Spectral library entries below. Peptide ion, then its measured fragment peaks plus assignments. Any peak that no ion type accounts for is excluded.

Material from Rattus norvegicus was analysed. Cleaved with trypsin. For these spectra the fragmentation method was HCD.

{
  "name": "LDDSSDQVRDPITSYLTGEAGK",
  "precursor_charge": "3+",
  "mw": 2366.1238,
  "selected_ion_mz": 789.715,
  "moz": [136.076, 147.113, 183.149, 201.124, 211.145, 229.118, 275.172, 344.146, 431.178, 461.236, 562.285, 566.245, 614.774, 675.367, 754.391, 803.924, 838.427, 867.951, 925.467, 968.985, 969.484, 1009.484, 1012.504, 1026.511, 1070.017, 1127.531, 1131.497],
  "abundance": [34, 16, 17, 42, 15, 65, 16, 32, 14, 25, 55, 15, 23, 49, 36, 15, 26, 14, 68, 33, 43, 20, 40, 85, 100, 67, 22],
  "annotation": ["Imm-Y", "y1", "PI-CO internal", "a2", "PI internal", "b2", "y3", "b3", "b4", "y5", "y6", "b10 2+", "b11 2+", "y7", "y14 2+", "y15 2+", "y8", "y16 2+", "y9", "y18 2+", "y18 2+ M+1", "y10-NH3", "y19 2+", "y10", "y20 2+", "y21 2+", "b10"]
}
P(correct): 0.99

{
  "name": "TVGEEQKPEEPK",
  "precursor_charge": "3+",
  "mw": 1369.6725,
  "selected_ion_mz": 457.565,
  "moz": [101.072, 102.056, 129.103, 130.086, 147.113, 159.077, 173.129, 187.072, 201.123, 226.156, 240.134, 244.166, 258.146, 316.114, 483.748, 576.785, 585.787, 599.305, 635.327, 727.401],
  "abundance": [9, 2, 22, 3, 14, 5, 100, 10, 20, 5, 5, 67, 3, 3, 5, 3, 98, 21, 7, 3],
  "annotation": ["Imm-Q", "Imm-E", "y1-H2O", "y1-NH3", "y1", "GE-CO internal", "a2", "GE internal", "b2", "y2-H2O", "b3-H2O", "y2", "b3", "GEE internal", "y8-H2O 2+", "y10-H2O 2+", "y10 2+", "y5", "y11 2+", "y6"]
}
P(correct): 0.99

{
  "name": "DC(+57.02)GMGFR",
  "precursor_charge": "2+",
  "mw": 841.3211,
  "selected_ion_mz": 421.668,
  "moz": [133.044, 175.119, 248.071, 276.065, 322.188, 333.087, 362.181, 364.154, 379.208, 510.248, 550.245, 567.271],
  "abundance": [2, 6, 9, 12, 4, 7, 1, 8, 29, 14, 3, 100],
  "annotation": ["Imm-C(cam)", "y1", "a2", "b2", "y2", "b3", "y3-NH3", "y6 2+", "y3", "y4", "y5-NH3", "y5"]
}
P(correct): 0.99

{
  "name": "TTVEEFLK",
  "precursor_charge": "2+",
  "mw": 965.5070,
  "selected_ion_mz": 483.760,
  "moz": [120.081, 129.103, 130.087, 147.113, 175.107, 185.092, 203.102, 260.197, 284.161, 407.266, 536.306, 665.350, 764.417, 865.462],
  "abundance": [65, 43, 70, 71, 61, 32, 46, 14, 7, 15, 18, 64, 100, 25],
  "annotation": ["Imm-F", "y1-H2O", "y1-NH3", "y1", "a2", "b2-H2O", "b2", "y2", "b3-H2O", "y3", "y4", "y5", "y6", "y7"]
}
P(correct): 0.99